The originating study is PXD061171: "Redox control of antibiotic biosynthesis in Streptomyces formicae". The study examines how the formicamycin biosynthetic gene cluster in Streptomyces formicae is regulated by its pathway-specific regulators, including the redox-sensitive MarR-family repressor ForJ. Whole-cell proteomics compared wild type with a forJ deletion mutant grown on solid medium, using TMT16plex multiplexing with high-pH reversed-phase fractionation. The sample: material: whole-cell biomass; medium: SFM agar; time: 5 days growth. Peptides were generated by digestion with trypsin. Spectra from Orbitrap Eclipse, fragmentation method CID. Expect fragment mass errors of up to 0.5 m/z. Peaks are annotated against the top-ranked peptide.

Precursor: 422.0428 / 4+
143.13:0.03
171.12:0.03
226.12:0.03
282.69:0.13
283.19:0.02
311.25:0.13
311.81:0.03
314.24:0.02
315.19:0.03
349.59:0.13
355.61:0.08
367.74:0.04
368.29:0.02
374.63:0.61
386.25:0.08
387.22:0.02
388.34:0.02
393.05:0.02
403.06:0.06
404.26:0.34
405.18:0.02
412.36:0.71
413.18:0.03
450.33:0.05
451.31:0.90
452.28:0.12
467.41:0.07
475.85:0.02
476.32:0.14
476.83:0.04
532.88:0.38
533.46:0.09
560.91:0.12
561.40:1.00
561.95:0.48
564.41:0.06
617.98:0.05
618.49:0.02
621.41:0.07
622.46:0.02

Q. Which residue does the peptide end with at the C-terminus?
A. It is lysine (K).

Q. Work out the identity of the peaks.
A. 451.31 y1+ | 226.12 y1++ | 564.41 y2+ | 282.69 y2++ | 621.41 y3+ | 311.25 y3++ | 367.74 y4++ | 476.32 b3++ | 532.88 b4++ | 561.40 b5++ | 617.98 b6++ | 452.28 y1+ isotope | 622.46 y3+ isotope

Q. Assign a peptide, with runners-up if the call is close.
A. [TMTpro]-K[TMTpro]ITIGIK[TMTpro] (0.99)

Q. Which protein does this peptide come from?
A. Glutamate ABC transporter substrate-binding protein (J4032_09030, A0ABY3WPC1), residues 39 to 45 (shared; other genes: 1).

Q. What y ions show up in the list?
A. y1, y2, y3 and y4.

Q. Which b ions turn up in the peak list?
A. b3, b4, b5 and b6.

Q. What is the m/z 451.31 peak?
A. The ion y1+ accounts for m/z 451.31: the last residue (K), charge 1+.